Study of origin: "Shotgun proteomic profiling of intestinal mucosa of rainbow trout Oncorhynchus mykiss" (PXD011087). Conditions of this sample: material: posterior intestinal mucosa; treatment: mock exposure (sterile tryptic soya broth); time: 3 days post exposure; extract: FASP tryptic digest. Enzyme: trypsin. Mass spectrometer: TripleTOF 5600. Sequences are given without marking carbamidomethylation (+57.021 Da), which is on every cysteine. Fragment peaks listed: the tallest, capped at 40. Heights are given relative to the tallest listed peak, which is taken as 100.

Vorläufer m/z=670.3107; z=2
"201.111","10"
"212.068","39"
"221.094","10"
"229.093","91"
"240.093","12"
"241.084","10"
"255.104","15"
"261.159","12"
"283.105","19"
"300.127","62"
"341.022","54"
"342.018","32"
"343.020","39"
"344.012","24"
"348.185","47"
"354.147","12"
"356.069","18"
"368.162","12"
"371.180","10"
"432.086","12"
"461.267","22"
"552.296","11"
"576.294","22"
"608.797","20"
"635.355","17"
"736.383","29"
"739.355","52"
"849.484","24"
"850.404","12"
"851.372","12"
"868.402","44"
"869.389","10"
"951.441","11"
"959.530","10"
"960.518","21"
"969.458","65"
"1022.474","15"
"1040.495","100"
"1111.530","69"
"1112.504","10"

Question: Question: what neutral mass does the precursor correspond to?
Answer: 1338.607 Da, calculated as (m/z − 1.00728) × 2.

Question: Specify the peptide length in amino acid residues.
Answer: The peptide has 12 residues.

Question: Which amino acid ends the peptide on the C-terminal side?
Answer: Lysine, i.e. K.

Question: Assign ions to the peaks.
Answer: y2 +NK (261.159), y3 +S (348.185), y4 +L (461.267), y5 +D (576.294), y6 +Y (739.355), y7 +E (868.402), y8 +T (969.458), y9 +A (1040.495), y10 +A (1111.530), b2 +NN (229.093), b3 +A (300.127), y7-H2O (850.404), y7-NH3 (851.372), y8-H2O (951.441), y9-H2O (1022.474), b2-NH3 (212.068), b3-NH3 (283.105), b4-NH3 (354.147)

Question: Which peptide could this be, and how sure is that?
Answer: NNAATEYDLSNK
Confidence: almost certain, 99%
Not ruled out: none close

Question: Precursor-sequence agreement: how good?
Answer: The calculated m/z comes out at 670.3099, for an error of +1.2 ppm.

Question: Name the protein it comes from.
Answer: Large ribosomal subunit protein uL3 (LOC110538594, A0A8C7PI98), residues 301 to 312 (other genes whose proteins hold it: 2).

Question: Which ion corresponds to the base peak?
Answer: The ion at m/z 1040.495 is y9, corresponding to the last 9 residues (ATEYDLSNK), charge 1+.